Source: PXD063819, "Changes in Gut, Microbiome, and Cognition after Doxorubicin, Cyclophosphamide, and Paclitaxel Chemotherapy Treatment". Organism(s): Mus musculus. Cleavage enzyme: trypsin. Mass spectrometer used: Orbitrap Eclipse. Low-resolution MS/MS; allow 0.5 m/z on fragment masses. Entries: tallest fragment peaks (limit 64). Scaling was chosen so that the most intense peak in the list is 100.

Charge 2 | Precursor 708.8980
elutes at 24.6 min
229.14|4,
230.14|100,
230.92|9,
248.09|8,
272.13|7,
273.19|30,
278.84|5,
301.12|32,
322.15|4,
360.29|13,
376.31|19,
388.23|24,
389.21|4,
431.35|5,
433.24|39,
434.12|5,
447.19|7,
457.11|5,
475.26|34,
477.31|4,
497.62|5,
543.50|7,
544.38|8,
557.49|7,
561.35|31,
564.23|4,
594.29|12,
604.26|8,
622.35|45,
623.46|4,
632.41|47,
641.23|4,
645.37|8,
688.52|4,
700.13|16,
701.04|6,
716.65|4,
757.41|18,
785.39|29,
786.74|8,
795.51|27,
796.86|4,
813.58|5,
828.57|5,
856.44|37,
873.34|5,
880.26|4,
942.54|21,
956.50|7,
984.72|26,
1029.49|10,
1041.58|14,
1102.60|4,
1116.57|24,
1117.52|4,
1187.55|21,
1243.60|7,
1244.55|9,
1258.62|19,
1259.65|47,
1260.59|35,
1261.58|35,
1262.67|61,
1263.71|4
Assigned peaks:
632.41: y4
622.35: b4
433.24: y2
856.44: b6
475.26: b3
301.12: b1
561.35: y3
273.19: a1
785.39: b5
795.51: y5
388.23: b2
1116.57: y8
942.54: y6
376.31: y1
757.41: a5
700.13: precursor-H2O++
1041.58: b8
360.29: a2
594.29: a4
1029.49: y7
544.38: y3-NH3
604.26: b4-H2O
447.19: a3
956.50: a7
434.12: y2 iso1
623.46: b4 iso1
389.21: b2 iso1
1117.52: y8 iso1
Possible sequences:
1. [+229.1629]-ASSFYAQGK[+229.1629] [high]
Mods: a TMT 6/10/11-plex tag on the N-terminus and a TMT 6/10/11-plex tag on K9
Chemical formula: C59[13C]8H103N13[15N]2O18
Error: -0.0 ppm
Intensity explained: 54%
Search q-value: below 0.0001
Protein match: Apolipoprotein B-100 (Apob, E9Q414)
Position in protein: 1492-1500
Protein's organism: Mus musculus
Neutral mass: 1415.781 Da